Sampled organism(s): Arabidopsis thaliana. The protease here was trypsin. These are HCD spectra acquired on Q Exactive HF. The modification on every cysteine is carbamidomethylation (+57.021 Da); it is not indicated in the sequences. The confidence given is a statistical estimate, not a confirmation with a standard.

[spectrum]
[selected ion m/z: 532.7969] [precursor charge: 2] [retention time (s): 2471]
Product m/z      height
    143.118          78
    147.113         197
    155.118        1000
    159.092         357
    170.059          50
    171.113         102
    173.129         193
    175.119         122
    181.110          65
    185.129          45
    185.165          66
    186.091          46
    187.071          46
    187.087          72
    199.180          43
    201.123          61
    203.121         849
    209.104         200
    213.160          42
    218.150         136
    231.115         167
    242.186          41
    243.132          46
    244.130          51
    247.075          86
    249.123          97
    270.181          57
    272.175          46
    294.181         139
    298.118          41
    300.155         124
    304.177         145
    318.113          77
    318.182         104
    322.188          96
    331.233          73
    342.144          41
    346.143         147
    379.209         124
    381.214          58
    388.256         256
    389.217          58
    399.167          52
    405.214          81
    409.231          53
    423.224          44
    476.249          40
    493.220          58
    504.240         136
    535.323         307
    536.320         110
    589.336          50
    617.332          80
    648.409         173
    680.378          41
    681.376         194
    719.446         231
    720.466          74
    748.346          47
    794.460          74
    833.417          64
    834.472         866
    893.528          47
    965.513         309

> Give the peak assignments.
147.113  y1
218.150  y2
331.233  y3
388.256  y4
535.323  y5
648.409  y6
719.446  y7
834.472  y8
965.513  y9
231.115  b2
346.143  b3
201.123  y2-NH3
409.231  y8-NH3 2+
399.167  b4-H2O
203.121  a2
143.118  int. GL-CO
171.113  int. GL
185.129  int. AL
187.071  int. DA
247.075  int. MD
300.155  int. DAL
318.113  int. MDA
318.182  int. LFG
389.217  int. ALFG

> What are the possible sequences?
  VMDALFGLAK (99%)

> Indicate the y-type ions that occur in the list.
y1, y2, y3, y4, y5, y6, y7, y8 and y9.

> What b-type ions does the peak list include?
b2 and b3.

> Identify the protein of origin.
Probable cytosolic oligopeptidase A (CYOP, Q949P2), residues 371 to 380; it is shared, with other genes numbering 1.